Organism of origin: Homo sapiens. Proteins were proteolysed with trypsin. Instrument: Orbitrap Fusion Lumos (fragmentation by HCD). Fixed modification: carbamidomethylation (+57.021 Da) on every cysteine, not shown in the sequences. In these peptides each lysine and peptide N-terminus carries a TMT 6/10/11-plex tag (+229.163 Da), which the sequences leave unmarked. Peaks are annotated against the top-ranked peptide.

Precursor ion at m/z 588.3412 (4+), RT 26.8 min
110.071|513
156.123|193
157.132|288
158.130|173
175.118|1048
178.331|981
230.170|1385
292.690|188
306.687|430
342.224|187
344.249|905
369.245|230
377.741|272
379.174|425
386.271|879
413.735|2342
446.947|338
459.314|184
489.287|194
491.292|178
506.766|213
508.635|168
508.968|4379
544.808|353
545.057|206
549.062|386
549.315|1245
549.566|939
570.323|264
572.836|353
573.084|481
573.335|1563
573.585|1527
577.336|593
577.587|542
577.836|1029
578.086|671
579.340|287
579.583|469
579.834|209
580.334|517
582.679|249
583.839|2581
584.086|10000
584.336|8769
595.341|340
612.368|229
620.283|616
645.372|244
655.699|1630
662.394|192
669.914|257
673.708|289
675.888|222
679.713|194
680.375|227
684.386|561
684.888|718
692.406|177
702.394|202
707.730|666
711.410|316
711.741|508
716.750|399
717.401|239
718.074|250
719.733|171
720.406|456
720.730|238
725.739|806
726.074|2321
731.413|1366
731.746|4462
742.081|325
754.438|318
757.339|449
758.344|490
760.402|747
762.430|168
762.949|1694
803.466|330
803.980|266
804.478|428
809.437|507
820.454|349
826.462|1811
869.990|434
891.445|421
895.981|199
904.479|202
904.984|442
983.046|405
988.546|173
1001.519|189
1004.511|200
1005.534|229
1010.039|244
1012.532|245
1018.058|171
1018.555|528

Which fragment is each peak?
  584.086 prec-NH3++++
  584.336 prec-NH3++++ isotope
  508.968 y9+++
  583.839 prec-H2O++++
  413.735 b5++
  726.074 b13+++
  826.462 b5+
  762.949 y9++
  655.699 y13+++
  230.170 whole tag
  175.118 y1+
  386.271 b1+
  580.334 y11+++
  809.437 b5-NH3+
  869.990 y11++
  306.687 b3++
  983.046 y13++
  820.454 y10++
  595.341 b3-NH3+
  446.947 y7+++
  754.438 y9-NH3++
  669.914 y7++
  1012.532 b7+
  612.368 b3+
  506.766 b7++
  491.292 y6++
  692.406 b12+++

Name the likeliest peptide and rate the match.
RPEVDGEKYQKGTR (0.99)

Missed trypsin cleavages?
Total missed: 2 (after K8 and K11).

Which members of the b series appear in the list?
b1, b3, b5, b7, b12 and b13.

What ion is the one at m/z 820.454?
The peak at m/z 820.454 belongs to y10++, i.e. the last 10 residues (DGEKYQKGTR), charge 2+.